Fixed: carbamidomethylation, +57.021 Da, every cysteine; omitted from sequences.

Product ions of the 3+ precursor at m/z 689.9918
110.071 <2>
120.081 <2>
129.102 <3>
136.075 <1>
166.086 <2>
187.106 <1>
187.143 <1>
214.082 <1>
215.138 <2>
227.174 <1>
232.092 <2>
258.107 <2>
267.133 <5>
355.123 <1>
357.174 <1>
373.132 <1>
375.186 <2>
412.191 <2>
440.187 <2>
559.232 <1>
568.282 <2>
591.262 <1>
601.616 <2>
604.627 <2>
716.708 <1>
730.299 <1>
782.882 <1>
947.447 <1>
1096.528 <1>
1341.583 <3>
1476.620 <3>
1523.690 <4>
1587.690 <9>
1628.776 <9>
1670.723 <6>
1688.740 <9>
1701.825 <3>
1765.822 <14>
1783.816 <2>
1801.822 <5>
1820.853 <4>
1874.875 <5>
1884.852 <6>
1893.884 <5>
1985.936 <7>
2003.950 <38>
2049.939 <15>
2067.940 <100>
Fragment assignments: 110.071 (imm H); 120.081 (imm F); 166.086 (y1); 214.082 (b3-H2O); 232.092 (b3); 267.133 (y2); 373.132 (int(GEEG)); 412.191 (a5); 440.187 (b5); 730.299 (b14++); 947.447 (y17++); 1523.690 (b15-CH4SO); 1587.690 (b15); 1628.776 (y14); 1670.723 (b16-H2O); 1688.740 (b16); 1701.825 (y15-CH4SO); 1765.822 (y15); 1783.816 (b17-H2O); 1801.822 (b17); 1884.852 (b18-H2O); 1893.884 (y17); 2067.940 (prec)
Peptide: SSGAHGEEGSARM(+15.99)WKTLTF
Estimated probability: 0.98
Formula: C88H134N26O30S
Precursor mass error: +2.7 ppm
Share of listed intensity explained: 66%
Cleavages seen: 9 of 18
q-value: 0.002
Measured neutral mass: 2066.954 Da

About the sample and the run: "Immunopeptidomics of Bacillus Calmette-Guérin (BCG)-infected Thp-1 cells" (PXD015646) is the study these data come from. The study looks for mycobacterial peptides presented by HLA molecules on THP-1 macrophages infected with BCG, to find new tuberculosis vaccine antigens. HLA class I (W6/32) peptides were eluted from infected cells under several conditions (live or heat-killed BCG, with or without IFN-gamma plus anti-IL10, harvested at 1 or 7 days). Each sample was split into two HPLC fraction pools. Sample details: organism: Homo sapiens infected with Mycobacterium bovis BCG; strain: THP-1; material: macrophage-like cells (PMA-differentiated); treatment: infection with BCG-GFP; extract: HLA class I-bound peptides (W6/32 immunoprecipitation); fraction: pooled odd HPLC fractions. The analysis was done without digesting the sample with a protease. The data come from Orbitrap Fusion Lumos.